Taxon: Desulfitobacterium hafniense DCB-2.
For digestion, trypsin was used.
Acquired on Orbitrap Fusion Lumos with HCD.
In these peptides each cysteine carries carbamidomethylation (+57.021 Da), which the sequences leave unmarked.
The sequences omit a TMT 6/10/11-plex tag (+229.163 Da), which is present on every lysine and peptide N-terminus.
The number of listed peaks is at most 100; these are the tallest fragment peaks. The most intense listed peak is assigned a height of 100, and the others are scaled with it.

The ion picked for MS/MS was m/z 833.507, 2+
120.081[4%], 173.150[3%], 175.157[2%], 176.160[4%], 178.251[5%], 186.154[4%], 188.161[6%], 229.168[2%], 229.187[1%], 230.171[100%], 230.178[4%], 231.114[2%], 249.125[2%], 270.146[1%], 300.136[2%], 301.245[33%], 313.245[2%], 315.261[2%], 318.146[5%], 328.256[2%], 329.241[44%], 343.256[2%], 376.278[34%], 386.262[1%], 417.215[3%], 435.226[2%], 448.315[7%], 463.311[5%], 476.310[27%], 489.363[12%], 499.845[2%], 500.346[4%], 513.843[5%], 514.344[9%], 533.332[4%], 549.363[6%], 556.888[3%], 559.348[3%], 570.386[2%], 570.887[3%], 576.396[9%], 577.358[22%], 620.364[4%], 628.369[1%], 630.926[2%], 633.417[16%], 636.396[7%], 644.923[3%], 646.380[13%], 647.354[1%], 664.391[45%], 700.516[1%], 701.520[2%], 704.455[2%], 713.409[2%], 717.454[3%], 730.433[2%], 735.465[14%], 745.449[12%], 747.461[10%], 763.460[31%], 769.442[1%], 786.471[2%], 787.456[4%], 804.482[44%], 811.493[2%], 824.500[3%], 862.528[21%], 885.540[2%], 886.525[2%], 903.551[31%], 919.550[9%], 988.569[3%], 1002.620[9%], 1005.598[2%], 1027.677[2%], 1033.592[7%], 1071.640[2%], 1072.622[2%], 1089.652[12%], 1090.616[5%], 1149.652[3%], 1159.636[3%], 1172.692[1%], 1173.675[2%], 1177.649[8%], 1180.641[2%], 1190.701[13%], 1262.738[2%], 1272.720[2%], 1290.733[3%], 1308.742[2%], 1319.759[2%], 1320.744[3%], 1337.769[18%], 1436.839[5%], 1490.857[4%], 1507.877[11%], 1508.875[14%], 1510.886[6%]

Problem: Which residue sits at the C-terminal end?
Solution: That is lysine (K).

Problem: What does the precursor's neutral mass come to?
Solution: (m/z − 1.00728) × 2 = 1664.999 Da.

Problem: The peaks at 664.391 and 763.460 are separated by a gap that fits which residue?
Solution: The spacing of 99.069 matches valine (V), whose residue mass is 99.068.

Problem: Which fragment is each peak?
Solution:
376.278 y1
489.363 y2
576.396 y3
633.417 y4
747.461 y5
804.482 y6
903.551 y7
1002.620 y8
1089.652 y9
1190.701 y10
1337.769 y11
329.241 b1
476.310 b2
577.358 b3
664.391 b4
763.460 b5
862.528 b6
919.550 b7
1033.592 b8
1090.616 b9
1177.649 b10
1290.733 b11
730.433 y5-NH3
786.471 y6-H2O
787.456 y6-NH3
885.540 y7-H2O
886.525 y7-NH3
1071.640 y9-H2O
1072.622 y9-NH3
1172.692 y10-H2O
1173.675 y10-NH3
1319.759 y11-H2O
1320.744 y11-NH3
559.348 b3-H2O
646.380 b4-H2O
745.449 b5-H2O
1159.636 b10-H2O
1272.720 b11-H2O
301.245 a1
448.315 a2
549.363 a3
636.396 a4
735.465 a5
1005.598 a8
1149.652 a10
1262.738 a11
824.500 precursor-H2O^2
231.114 int. FT-H2O
249.125 int. FT
435.226 int. FTSV
120.081 imm F
230.171 whole tag

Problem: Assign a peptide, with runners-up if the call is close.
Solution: VFTSVVGNGSLK - firm

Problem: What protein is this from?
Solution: Inner-membrane translocator (Dhaf_4925, B8G0I3), residues 119 to 130.

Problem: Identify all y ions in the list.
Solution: y1, y2, y3, y4, y5, y6, y7, y8, y9, y10 and y11.

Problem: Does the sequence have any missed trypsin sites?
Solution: Count: 0.